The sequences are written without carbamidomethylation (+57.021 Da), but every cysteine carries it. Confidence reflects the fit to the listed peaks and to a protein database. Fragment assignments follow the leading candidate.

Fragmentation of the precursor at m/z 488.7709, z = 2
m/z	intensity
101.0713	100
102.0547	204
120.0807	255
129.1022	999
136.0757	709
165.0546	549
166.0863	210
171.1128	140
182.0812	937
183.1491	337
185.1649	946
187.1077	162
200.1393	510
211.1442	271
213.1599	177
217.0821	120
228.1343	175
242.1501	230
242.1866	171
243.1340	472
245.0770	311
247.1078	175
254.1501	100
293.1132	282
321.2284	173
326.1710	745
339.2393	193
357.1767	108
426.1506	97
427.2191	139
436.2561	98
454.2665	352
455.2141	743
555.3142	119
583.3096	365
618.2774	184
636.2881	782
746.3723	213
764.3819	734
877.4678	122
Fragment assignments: [(182.08, "y1"), (426.15, "y3"), (636.29, "y5"), (764.38, "y6"), (877.47, "y7"), (213.16, "b2"), (293.11, "y2-H2O"), (618.28, "y5-H2O"), (746.37, "y6-H2O"), (211.14, "b4-NH3(2+)"), (185.16, "a2"), (326.17, "int PLD"), (339.24, "int LKP"), (454.27, "int KPLD"), (455.21, "int PLDE"), (102.05, "imm E"), (136.08, "imm Y")]
Likeliest peptide: VLKPLDEY
Probability correct: 99%
PTMs: none; Theoretical neutral mass: 975.5277 Da; Mass error: -0.5 ppm; Explained intensity: 56%; Bond coverage: 5 of 7; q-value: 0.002; From protein: Uncharacterized protein Y92H12BR.3 (Y92H12BR.3, Q9BPN8); Taxon: Caenorhabditis elegans; Neutral mass: 975.527 Da; Order not shown by the fragments: P4-L5, D6-E7

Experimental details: Sample: Caenorhabditis elegans. Conditions of this sample: strain: syp-4::ha(ie29); gfp::cosa-1(meIs8); genotype: HA-tagged SYP-4, GFP-tagged COSA-1; material: meiotic nuclei from germline; time: young adult (48 hours after L1); medium: peptone-enriched nematode growth medium with E. coli OP50; treatment: bait: anti-HA antibody (SYP-4::HA); extract: anti-HA immunoprecipitation, in-gel digestion. The protease here was chymotrypsin.